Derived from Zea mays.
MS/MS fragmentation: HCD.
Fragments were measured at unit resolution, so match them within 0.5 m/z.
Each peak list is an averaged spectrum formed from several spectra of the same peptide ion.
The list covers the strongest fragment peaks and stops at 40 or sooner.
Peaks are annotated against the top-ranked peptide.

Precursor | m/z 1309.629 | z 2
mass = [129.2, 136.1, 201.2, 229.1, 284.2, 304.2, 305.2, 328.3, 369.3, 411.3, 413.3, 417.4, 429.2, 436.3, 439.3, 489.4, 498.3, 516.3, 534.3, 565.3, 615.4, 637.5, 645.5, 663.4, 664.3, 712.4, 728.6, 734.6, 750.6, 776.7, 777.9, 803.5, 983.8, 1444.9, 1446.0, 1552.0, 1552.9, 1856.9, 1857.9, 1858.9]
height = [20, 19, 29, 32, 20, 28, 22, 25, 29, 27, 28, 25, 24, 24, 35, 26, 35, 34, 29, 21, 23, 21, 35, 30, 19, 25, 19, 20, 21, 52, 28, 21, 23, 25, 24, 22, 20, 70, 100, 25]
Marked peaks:
  305.2 y3 +ASK
  436.3 y4 +M
  565.3 y5 +E
  712.4 y6 +F
  1444.9 y14
  1856.9 y17 +PWE
  534.3 b5
  663.4 b6 +E
  129.2 y1-H2O
  304.2 b3-H2O
  417.4 b4-H2O
  516.3 b5-H2O
  645.5 b6-H2O
  1446.0 y14 13C
Top candidate: FSSLVEVPWEGATTMSALFEMASK, 90%
Formula: C118H180N26O37S2 | Calculated monoisotopic mass: 2617.2444 Da | Intensity explained: 36% | Cleavages seen: 8 of 23